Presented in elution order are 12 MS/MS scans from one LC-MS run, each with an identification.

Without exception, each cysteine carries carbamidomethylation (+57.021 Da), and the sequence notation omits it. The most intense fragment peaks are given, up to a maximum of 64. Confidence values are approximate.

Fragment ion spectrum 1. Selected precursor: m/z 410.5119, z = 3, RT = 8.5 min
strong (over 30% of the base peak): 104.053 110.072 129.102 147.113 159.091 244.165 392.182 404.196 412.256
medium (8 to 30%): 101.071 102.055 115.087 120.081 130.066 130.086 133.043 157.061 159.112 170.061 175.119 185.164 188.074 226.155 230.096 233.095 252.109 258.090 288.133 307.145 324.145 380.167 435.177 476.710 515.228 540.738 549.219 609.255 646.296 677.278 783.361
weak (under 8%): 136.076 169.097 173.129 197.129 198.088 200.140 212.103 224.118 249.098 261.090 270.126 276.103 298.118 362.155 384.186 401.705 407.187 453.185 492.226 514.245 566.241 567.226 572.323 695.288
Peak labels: 147.113 [y1 +K] | 307.145 [y2 +C] | 404.196 [y3 +P] | 646.296 [y5 +NQ] | 783.361 [y6 +H] | 392.182 [y6++] | 261.090 [b2 +ME] | 129.102 [y1-H2O] | 130.086 [y1-NH3] | 514.245 [y4-H2O] | 515.228 [y4-NH3] | 476.710 [y7-NH3++] | 540.738 [y8-H2O++] | 453.185 [b7-H2O++] | 233.095 [a2] | 230.096 [internal-PC-CO] | 252.109 [internal-HN] | 258.090 [internal-PC] | 324.145 [internal-WH] | 380.167 [internal-HNQ] | 101.071 [Imm-Q] | 102.055 [Imm-E] | 104.053 [Imm-M] | 110.072 [Imm-H] | 133.043 [Imm-C(cam)] | 159.091 [Imm-W]
Interpretation: MEWHNQPCK
P(correct): 99%
Bond coverage: 6 of 8
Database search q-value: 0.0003
Order taken from the database: M1-E2, N5-Q6

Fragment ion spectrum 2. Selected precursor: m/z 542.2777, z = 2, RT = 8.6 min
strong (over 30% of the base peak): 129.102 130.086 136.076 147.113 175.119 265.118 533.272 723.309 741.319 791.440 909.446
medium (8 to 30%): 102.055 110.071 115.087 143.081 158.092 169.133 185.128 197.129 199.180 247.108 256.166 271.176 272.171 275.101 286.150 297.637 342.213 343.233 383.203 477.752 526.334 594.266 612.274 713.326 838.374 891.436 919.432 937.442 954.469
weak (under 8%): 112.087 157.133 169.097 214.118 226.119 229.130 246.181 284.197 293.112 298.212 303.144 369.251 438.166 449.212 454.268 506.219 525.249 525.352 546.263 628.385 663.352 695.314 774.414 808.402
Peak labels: 147.113 [y1 +K] | 246.181 [y2 +V] | 343.233 [y3 +P] | 628.385 [y5 +RE] | 791.440 [y6 +Y] | 477.752 [y7++ +Y] | 293.112 [b2 +EY] | 612.274 [b4 +YR] | 741.319 [b5 +E] | 838.374 [b6 +P] | 937.442 [b7 +V] | 129.102 [y1-H2O] | 130.086 [y1-NH3] | 454.268 [y4-H2O] | 774.414 [y6-NH3] | 275.101 [b2-H2O] | 438.166 [b3-H2O] | 594.266 [b4-H2O] | 297.637 [b4-H2O++] | 723.309 [b5-H2O] | 919.432 [b7-H2O] | 102.055 [a1] | 265.118 [a2] | 713.326 [a5] | 909.446 [a7] | 533.272 [p-H2O++] | 169.133 [internal-PV-CO] | 197.129 [internal-PV] | 286.150 [internal-RE] | 383.203 [internal-REP] | 449.212 [internal-YRE] | 546.263 [internal-YREP] | 112.087 [Imm-R-NH3] | 136.076 [Imm-Y]
Interpretation: EYYREPVK
P(correct): 99%
Bond coverage: 7 of 7
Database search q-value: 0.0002
Order taken from the database: none

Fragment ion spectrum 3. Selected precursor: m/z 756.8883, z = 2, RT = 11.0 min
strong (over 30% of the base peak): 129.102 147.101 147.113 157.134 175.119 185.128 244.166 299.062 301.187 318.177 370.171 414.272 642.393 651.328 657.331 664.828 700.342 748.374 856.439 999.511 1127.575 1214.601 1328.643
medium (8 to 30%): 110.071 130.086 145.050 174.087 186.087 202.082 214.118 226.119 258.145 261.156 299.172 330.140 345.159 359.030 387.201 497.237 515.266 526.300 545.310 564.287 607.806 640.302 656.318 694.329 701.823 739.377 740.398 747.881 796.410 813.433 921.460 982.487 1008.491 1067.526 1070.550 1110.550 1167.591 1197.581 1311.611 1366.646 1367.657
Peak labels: 147.113 [y1 +K] | 261.156 [y2 +N] | 318.177 [y3 +G] | 657.331 [y6 +PNQ] | 813.433 [y7 +R] | 999.511 [y8 +W] | 1070.550 [y9 +A] | 1127.575 [y10 +G] | 564.287 [y10++] | 1214.601 [y11 +S] | 607.806 [y11++] | 1328.643 [y12 +N] | 664.828 [y12++] | 185.128 [b2 +LA] | 299.172 [b3 +N] | 700.342 [b7] | 856.439 [b8 +R] | 129.102 [y1-H2O] | 130.086 [y1-NH3] | 640.302 [y6-NH3] | 796.410 [y7-NH3] | 982.487 [y8-NH3] | 1110.550 [y10-NH3] | 1197.581 [y11-NH3] | 1311.611 [y12-NH3] | 656.318 [y12-NH3++] | 497.237 [b6-NH3] | 157.134 [a2] | 747.881 [p-H2O++] | 748.374 [p-NH3++] | 174.087 [internal-NS-CO] | 186.087 [internal-AN] | 202.082 [internal-NS] | 330.140 [internal-ANSG]
Interpretation: LANSGAWRPNQGNK
P(correct): 99%
Bond coverage: 10 of 13
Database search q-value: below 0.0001
Protein: Cilia-and flagella-associated protein 96 (CHLRE_03g146127v5, A8J2Y0)
Position in protein: 319-332
Order taken from the database: L1-A2, P9-Q11

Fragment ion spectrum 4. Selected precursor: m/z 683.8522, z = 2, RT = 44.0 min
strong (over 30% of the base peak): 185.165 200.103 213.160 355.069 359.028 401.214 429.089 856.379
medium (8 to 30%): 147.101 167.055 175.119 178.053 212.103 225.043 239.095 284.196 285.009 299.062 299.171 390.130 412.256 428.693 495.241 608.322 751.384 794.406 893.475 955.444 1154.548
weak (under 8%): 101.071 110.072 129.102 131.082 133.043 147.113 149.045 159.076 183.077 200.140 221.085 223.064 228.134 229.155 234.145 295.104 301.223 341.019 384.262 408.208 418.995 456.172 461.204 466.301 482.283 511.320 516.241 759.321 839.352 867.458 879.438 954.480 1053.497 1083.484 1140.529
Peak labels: 175.119 [y1 +R] | 401.214 [y3 +PE] | 516.241 [y4 +D] | 759.321 [y6 +NE] | 856.379 [y7 +P] | 428.693 [y7++] | 955.444 [y8 +V] | 1154.548 [y10 +AQ] | 213.160 [b2 +LV] | 284.196 [b3 +A] | 412.256 [b4 +Q] | 511.320 [b5 +V] | 839.352 [y7-NH3] | 185.165 [a2] | 384.262 [a4] | 299.171 [internal-VAQ] | 456.172 [internal-PNED] | 101.071 [Imm-Q]
Interpretation: LVAQVPNEDPER
P(correct): 99%
Bond coverage: 8 of 11
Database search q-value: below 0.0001
Order taken from the database: L1-V2, N7-E8, P10-E11

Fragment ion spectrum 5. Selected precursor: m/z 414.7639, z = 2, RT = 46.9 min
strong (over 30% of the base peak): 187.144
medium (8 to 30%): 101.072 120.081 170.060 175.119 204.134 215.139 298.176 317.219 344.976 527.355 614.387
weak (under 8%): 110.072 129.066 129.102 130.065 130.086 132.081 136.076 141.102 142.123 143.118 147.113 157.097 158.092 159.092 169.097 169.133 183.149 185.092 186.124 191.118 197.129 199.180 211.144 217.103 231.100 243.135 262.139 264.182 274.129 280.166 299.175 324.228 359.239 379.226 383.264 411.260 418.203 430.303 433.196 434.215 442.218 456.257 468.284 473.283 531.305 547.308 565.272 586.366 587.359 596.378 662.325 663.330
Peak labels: 147.113 [y1 +K] | 204.134 [y2 +G] | 317.219 [y3 +L] | 430.303 [y4 +L] | 527.355 [y5 +P] | 264.182 [y5++] | 614.387 [y6 +S] | 215.139 [b2 +TI] | 129.102 [y1-H2O] | 130.086 [y1-NH3] | 186.124 [y2-H2O] | 596.378 [y6-H2O] | 197.129 [b2-H2O] | 187.144 [a2] | 157.097 [internal-SP-CO] | 183.149 [internal-PL-CO] | 185.092 [internal-SP] | 211.144 [internal-PL] | 280.166 [internal-ISP-H2O] | 298.176 [internal-ISP] | 324.228 [internal-PLL] | 411.260 [internal-ISPL]
Interpretation: TISPLLGK
P(correct): 99%
Bond coverage: 6 of 7
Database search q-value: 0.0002
Order taken from the database: T1-I2

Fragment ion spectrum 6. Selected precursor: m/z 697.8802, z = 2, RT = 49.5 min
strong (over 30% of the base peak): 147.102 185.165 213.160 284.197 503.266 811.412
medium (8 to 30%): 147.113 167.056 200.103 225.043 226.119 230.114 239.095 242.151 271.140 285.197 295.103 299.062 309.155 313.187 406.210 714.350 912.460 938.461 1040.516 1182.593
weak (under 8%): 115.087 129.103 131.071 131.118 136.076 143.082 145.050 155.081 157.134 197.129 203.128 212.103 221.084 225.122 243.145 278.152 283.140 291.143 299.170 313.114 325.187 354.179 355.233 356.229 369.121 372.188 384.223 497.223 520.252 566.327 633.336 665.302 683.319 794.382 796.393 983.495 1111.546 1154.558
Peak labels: 147.113 [y1 +K] | 278.152 [y2 +M] | 406.210 [y3 +Q] | 503.266 [y4 +P] | 811.412 [y7 +PPN] | 912.460 [y8 +T] | 983.495 [y9 +A] | 1040.516 [y10 +G] | 1111.546 [y11 +A] | 1182.593 [y12 +A] | 213.160 [b2 +LV] | 284.197 [b3 +A] | 355.233 [b4 +A] | 129.103 [y1-H2O] | 794.382 [y7-NH3] | 566.327 [b7-H2O] | 185.165 [a2] | 115.087 [internal-AA-CO] | 143.082 [internal-AA] | 200.103 [internal-AAG] | 212.103 [internal-PN] | 226.119 [internal-PQ] | 230.114 [internal-GAT] | 242.151 [internal-VAA] | 271.140 [internal-AAGA] | 299.170 [internal-VAAG] | 309.155 [internal-PPN] | 665.302 [internal-PPNPQM]
Interpretation: LVAAGATPPNPQMK
P(correct): 99%
Bond coverage: 10 of 13
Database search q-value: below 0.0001
Order taken from the database: L1-V2, P8-N10

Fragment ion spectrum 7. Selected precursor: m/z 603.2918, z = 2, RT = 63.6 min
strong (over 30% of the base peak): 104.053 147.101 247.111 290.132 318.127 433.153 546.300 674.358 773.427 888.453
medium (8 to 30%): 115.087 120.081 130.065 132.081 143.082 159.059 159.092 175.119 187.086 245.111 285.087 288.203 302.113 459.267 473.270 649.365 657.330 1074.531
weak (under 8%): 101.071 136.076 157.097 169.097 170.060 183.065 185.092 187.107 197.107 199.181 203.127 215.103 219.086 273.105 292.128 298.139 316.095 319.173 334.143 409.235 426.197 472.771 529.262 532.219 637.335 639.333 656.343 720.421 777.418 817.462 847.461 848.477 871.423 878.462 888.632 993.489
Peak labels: 175.119 [y1 +R] | 288.203 [y2 +L] | 459.267 [y4 +GN] | 546.300 [y5 +S] | 674.358 [y6 +Q] | 773.427 [y7 +V] | 888.453 [y8 +D] | 1074.531 [y9 +W] | 318.127 [b2 +MW] | 433.153 [b3 +D] | 532.219 [b4 +V] | 656.343 [y6-H2O] | 657.330 [y6-NH3] | 871.423 [y8-NH3] | 529.262 [y9-NH3++] | 290.132 [a2] | 187.107 [internal-DV-CO] | 215.103 [internal-DV] | 302.113 [internal-WD] | 101.071 [Imm-Q] | 104.053 [Imm-M] | 159.092 [Imm-W]
Interpretation: MWDVQSGNLR
P(correct): 99%
Bond coverage: 8 of 9
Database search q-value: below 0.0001
Order taken from the database: G7-N8

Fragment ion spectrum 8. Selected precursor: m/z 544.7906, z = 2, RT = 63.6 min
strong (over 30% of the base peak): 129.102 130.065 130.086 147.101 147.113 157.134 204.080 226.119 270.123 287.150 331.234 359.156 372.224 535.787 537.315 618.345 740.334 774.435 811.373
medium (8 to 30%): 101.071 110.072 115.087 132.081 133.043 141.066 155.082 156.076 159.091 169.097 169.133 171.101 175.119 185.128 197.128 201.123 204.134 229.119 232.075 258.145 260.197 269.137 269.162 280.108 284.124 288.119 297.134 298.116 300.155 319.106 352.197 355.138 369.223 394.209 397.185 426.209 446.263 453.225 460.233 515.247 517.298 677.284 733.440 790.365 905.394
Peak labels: 147.113 [y1 +K] | 260.197 [y2 +I] | 331.234 [y3 +A] | 446.263 [y4 +D] | 517.298 [y5 +A] | 618.345 [y6 +T] | 774.435 [y8 +GV] | 129.102 [y1-H2O] | 130.086 [y1-NH3] | 297.134 [b2-H2O] | 298.116 [b2-NH3] | 355.138 [b3-NH3] | 453.225 [b4-H2O] | 740.334 [b7-H2O] | 811.373 [b8-H2O] | 101.071 [a1] | 287.150 [a2] | 535.787 [p-H2O++] | 258.145 [internal-GVT] | 288.119 [internal-TAD] | 300.155 [internal-DAI] | 359.156 [internal-TADA] | 159.091 [Imm-W]
Interpretation: QWGVTADAIK
P(correct): 99%
Bond coverage: 7 of 9
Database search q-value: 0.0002
Protein: adenylate kinase (CHLRE_12g519950v5, A0A2K3D425)
Position in protein: 657-666
Order taken from the database: Q1-W2, G3-V4

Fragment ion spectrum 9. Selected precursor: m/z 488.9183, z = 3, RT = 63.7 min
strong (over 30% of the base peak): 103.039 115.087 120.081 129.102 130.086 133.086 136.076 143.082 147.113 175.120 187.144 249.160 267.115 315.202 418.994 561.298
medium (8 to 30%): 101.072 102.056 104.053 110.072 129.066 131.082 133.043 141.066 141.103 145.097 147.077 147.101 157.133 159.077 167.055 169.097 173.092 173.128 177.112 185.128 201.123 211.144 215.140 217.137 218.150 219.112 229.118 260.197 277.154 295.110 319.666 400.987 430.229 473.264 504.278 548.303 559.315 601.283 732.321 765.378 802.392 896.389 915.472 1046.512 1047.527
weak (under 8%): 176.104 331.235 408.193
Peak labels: 147.113 [y1 +K] | 218.150 [y2 +A] | 315.202 [y3 +P] | 430.229 [y4 +D] | 802.392 [y7 +DEK] | 915.472 [y8 +L] | 1046.512 [y9 +M] | 143.082 [b2 +AA] | 129.102 [y1-H2O] | 130.086 [y1-NH3] | 201.123 [y2-NH3] | 115.087 [a2] | 408.193 [internal-LYM] | 102.056 [Imm-E] | 104.053 [Imm-M] | 136.076 [Imm-Y]
Interpretation: AALYMLDEKDPAK
P(correct): 99%
Bond coverage: 8 of 12
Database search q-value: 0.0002
Protein: Calpain catalytic domain-containing protein (CHLRE_17g728300v5, A0A2K3CQR8)
Position in protein: 250-262
Order taken from the database: L3-Y4, D7-K9

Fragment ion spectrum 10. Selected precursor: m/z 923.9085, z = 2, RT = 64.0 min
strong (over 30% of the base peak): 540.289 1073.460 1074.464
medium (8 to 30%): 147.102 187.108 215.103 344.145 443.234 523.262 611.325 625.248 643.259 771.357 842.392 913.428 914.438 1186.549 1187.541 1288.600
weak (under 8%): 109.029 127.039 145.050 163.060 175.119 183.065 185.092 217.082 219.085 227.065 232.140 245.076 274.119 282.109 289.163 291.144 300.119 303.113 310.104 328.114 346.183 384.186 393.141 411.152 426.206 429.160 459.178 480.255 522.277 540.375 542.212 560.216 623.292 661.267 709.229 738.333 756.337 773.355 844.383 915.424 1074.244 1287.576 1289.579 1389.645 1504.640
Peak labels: 175.119 [y1 +R] | 232.140 [y2 +G] | 289.163 [y3 +G] | 346.183 [y4 +G] | 443.234 [y5 +P] | 540.289 [y6 +P] | 611.325 [y7 +A] | 771.357 [y8 +C] | 842.392 [y9 +A] | 913.428 [y10 +A] | 1073.460 [y11 +C] | 1186.549 [y12 +L] | 215.103 [b2 +DV] | 344.145 [b3 +E] | 560.216 [b5 +DT] | 661.267 [b6 +T] | 426.206 [y5-NH3] | 523.262 [y6-NH3] | 542.212 [b5-H2O] | 643.259 [b6-H2O] | 756.337 [b7-H2O] | 187.108 [a2] | 217.082 [internal-DT] | 227.065 [internal-ED-H2O] | 245.076 [internal-ED] | 274.119 [internal-LC] | 303.113 [internal-CAA] | 914.438 [y10 isotope] | 1074.464 [y11 isotope]
Interpretation: DVEDTTLCAACAPPGGGR
P(correct): 99%
Bond coverage: 15 of 17
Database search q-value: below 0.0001
Protein: AAA+ ATPase domain-containing protein (CHLRE_14g627576v5, A0A2K3CYE9)
Position in protein: 2250-2267
Order taken from the database: D1-V2, D4-T5

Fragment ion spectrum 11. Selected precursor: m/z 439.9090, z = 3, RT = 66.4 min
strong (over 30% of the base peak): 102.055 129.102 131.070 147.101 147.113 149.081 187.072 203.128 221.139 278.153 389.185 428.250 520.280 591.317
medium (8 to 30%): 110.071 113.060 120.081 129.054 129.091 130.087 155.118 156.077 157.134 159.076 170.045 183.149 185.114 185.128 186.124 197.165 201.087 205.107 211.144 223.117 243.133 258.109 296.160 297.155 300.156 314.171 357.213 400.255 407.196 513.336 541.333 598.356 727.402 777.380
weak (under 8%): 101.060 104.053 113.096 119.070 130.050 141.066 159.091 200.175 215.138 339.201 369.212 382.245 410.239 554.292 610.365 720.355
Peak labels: 147.113 [y1 +K] | 278.153 [y2 +M] | 407.196 [y3 +E] | 520.280 [y4 +L] | 591.317 [y5 +A] | 296.160 [y5++] | 720.355 [y6 +E] | 777.380 [y7 +G] | 357.213 [b3 +KVE] | 428.250 [b4 +A] | 541.333 [b5 +L] | 598.356 [b6 +G] | 727.402 [b7 +E] | 129.102 [y1-H2O] | 130.087 [y1-NH3] | 389.185 [y3-H2O] | 211.144 [b2-NH3] | 339.201 [b3-H2O] | 410.239 [b4-H2O] | 200.175 [a2] | 400.255 [a4] | 513.336 [a5] | 258.109 [internal-GEA] | 300.156 [internal-VEA] | 314.171 [internal-EAL] | 102.055 [Imm-E] | 104.053 [Imm-M]
Interpretation: KVEALGEALEMK
P(correct): 99%
Bond coverage: 9 of 11
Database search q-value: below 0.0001
Order taken from the database: K1-E3

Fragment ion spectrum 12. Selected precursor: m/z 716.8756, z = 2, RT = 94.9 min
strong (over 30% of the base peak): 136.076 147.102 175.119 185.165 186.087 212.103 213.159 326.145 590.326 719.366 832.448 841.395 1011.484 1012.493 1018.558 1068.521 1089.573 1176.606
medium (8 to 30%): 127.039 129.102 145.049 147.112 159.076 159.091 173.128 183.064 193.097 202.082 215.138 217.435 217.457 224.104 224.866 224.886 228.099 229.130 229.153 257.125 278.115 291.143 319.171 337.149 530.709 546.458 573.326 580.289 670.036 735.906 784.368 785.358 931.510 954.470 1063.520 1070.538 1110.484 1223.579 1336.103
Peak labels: 175.119 [y1 +R] | 319.171 [y3 +GS] | 590.326 [y6 +SAL] | 719.366 [y7 +E] | 832.448 [y8 +L] | 931.510 [y9 +V] | 1018.558 [y10 +S] | 1089.573 [y11 +A] | 1176.606 [y12 +S] | 186.087 [b3 +GGA] | 257.125 [b4 +A] | 326.145 [b5-H2O] | 229.130 [a4]
Interpretation: GGAASASVLESALGSR
P(correct): 99%
Bond coverage: 10 of 15
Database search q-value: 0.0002
Protein: Uncharacterized protein (CHLRE_02g085000v5, A0A2K3E0U1)
Position in protein: 1381-1396
Order taken from the database: G1-A3, S11-L13, G14-S15

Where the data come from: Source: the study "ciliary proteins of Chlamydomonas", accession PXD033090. The biological material was derived from Chlamydomonas reinhardtii. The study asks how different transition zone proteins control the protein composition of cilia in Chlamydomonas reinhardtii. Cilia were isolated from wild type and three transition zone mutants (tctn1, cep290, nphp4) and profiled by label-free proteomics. Sample conditions: strain: 21gr (CC-1690, mt+); genotype: wild type; material: cilia. Peptides were generated by digestion with trypsin. For these measurements the instrument was Q Exactive HF and fragmentation was done by HCD.